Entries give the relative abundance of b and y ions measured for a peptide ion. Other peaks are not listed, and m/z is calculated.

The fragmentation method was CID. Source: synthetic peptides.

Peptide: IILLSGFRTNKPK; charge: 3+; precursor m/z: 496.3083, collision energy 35
147.113/1 "y1";
186.634/1 "y3++";
227.175/100 "b2";
244.166/1 "y2";
294.179/1 "y5++";
340.259/23 "b3";
372.261/1 "y3";
445.764/3 "y7++";
450.787/3 "b8++";
453.344/12 "b4";
474.275/27 "y8++";
501.311/1 "b9++";
517.791/67 "y9++";
540.376/5 "b5";
574.333/101 "y10++";
597.397/1 "b6";
622.380/47 "b11++";
630.875/999 "y11++";
687.417/56 "y12++";
744.465/1 "b7";
890.521/1 "y7";
900.567/1 "b8";
947.542/1 "y8"

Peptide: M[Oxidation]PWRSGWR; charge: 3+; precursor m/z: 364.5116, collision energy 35
175.119/26 "y1";
181.103/56 "y2++";
245.095/44 "b2";
253.130/9 "y4++";
294.142/113 "b4++";
331.180/465 "y5++";
337.658/87 "b5++";
361.198/7 "y2";
418.220/31 "y3";
424.220/595 "y6++";
431.175/25 "b3";
459.208/40 "b7++";
472.746/999 "y7++";
505.252/36 "y4";
731.329/1 "b6"

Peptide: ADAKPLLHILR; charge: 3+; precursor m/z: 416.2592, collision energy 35
175.119/51 "y1";
187.071/104 "b2";
201.147/19 "y3++";
242.132/29 "b5++";
258.108/16 "b3";
269.677/462 "y4++";
288.203/206 "y2";
298.674/6 "b6++";
326.219/59 "y5++";
382.761/26 "y6++";
386.203/24 "b4";
401.287/590 "y3";
423.745/156 "b8++";
431.287/999 "y7++";
480.287/54 "b9++";
483.256/3 "b5";
495.335/212 "y8++";
530.853/456 "y9++";
536.829/9 "b10++";
538.346/287 "y4";
588.367/175 "y10++";
596.340/115 "b6";
651.430/88 "y5";
709.424/267 "b7";
764.514/14 "y6";
846.483/10 "b8";
861.567/133 "y7"

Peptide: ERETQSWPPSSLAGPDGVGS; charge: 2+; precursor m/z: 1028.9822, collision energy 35
319.161/1 "y4";
415.194/8 "b3";
434.188/2 "y5";
516.241/9 "b4";
531.241/29 "y6";
588.262/88 "y7";
599.778/9 "b10++";
643.294/22 "b11++";
644.300/31 "b5";
659.299/53 "y8";
699.836/3 "b12++";
731.332/37 "b6";
735.355/9 "b13++";
763.865/7 "b14++";
772.384/27 "y9";
812.392/9 "b15++";
859.416/30 "y10";
869.905/54 "b16++";
898.416/35 "b17++";
917.411/972 "b7";
946.448/12 "y11";
947.950/175 "b18++";
964.461/48 "y19++";
1014.464/34 "b8";
1043.500/27 "y12";
1111.517/8 "b9";
1140.553/999 "y13";
1198.549/36 "b10";
1285.581/28 "b11";
1326.632/50 "y14";
1398.665/78 "b12";
1413.664/33 "y15";
1469.702/156 "b13";
1526.723/41 "b14";
1541.723/7 "y16";
1623.776/2 "b15";
1642.771/7 "y17";
1738.803/6 "b16";
1771.813/2 "y18";
1894.893/1 "b18"

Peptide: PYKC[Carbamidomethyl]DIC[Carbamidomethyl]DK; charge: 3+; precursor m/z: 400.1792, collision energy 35
147.113/80 "y1";
261.123/64 "b2";
262.140/39 "y2";
268.131/17 "y4++";
275.128/41 "b4++";
325.644/6 "y5++";
332.642/397 "b5++";
389.184/185 "b6++";
389.218/185 "b3";
405.660/3 "y6++";
422.170/289 "y3";
469.199/31 "b7++";
469.707/293 "y7++";
526.712/490 "b8++";
535.254/492 "y4";
549.249/25 "b4";
551.239/999 "y8++";
650.281/48 "y5";
664.276/64 "b5";
777.360/28 "b6";
810.312/126 "y6"

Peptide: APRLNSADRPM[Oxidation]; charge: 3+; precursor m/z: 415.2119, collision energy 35
163.103/1 "b3++";
166.053/67 "y1";
169.097/40 "b2";
210.107/3 "y3++";
219.645/3 "b4++";
263.106/154 "y2";
267.621/79 "y4++";
276.666/117 "b5++";
303.139/118 "y5++";
320.182/121 "b6++";
325.198/36 "b3";
346.655/755 "y6++";
355.701/260 "b7++";
403.677/588 "y7++";
419.207/36 "y3";
438.282/63 "b4";
460.219/8 "y8++";
491.265/120 "b9++";
534.234/999 "y4";
538.269/344 "y9++";
552.325/141 "b5";
586.796/177 "y10++";
605.271/188 "y5";
639.357/60 "b6";
692.303/67 "y6";
710.394/11 "b7";
806.346/2 "y7"

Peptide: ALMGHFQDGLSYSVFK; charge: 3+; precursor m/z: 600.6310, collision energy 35
185.128/46 "b2";
197.128/2 "y3++";
294.181/23 "y2";
316.169/7 "b3";
322.176/7 "y5++";
329.163/6 "b6++";
365.692/50 "y6++";
373.190/10 "b4";
393.192/52 "b7++";
393.250/52 "y3";
422.234/46 "y7++";
450.705/48 "b8++";
450.745/48 "y8++";
479.216/87 "b9++";
480.282/128 "y4";
508.258/9 "y9++";
510.249/7 "b5";
535.758/227 "b10++";
572.288/24 "y10++";
579.274/151 "b11++";
643.345/199 "y5";
645.822/15 "y11++";
657.318/7 "b6";
660.806/12 "b12++";
704.322/16 "b13++";
714.351/33 "y12++";
730.377/645 "y6";
742.862/165 "y13++";
753.856/12 "b14++";
785.376/39 "b7";
808.382/999 "y14++";
827.390/31 "b15++";
843.461/51 "y7";
864.924/20 "y15++";
900.403/64 "b8";
900.483/64 "y8";
957.425/111 "b9";
1015.509/39 "y9";
1070.509/33 "b10";
1143.568/2 "y10";
1157.541/4 "b11";
1320.604/1 "b12";
1407.636/1 "b13"

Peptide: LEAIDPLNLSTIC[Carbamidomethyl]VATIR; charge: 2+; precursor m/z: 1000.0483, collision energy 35
288.203/10 "y2";
314.171/87 "b3";
389.251/151 "y3";
427.255/51 "b4";
460.288/173 "y4";
542.282/248 "b5";
559.356/87 "y5";
567.321/7 "y10++";
624.342/21 "y11++";
639.335/43 "b6";
680.884/14 "y12++";
719.387/834 "y6";
729.411/327 "y13++";
752.419/133 "b7";
786.924/104 "y14++";
832.471/226 "y7";
843.466/63 "y15++";
866.462/195 "b8";
878.985/140 "y16++";
933.519/297 "y8";
943.506/10 "y17++";
979.546/314 "b9";
1020.551/948 "y9";
1066.578/69 "b10";
1133.635/367 "y10";
1167.626/78 "b11";
1247.678/311 "y11";
1280.710/164 "b12";
1360.762/51 "y12";
1440.740/73 "b13";
1457.814/999 "y13";
1539.809/56 "b14";
1572.841/371 "y14";
1610.846/43 "b15";
1685.925/13 "y15";
1711.894/11 "b16";
1756.963/9 "y16";
1824.978/22 "b17"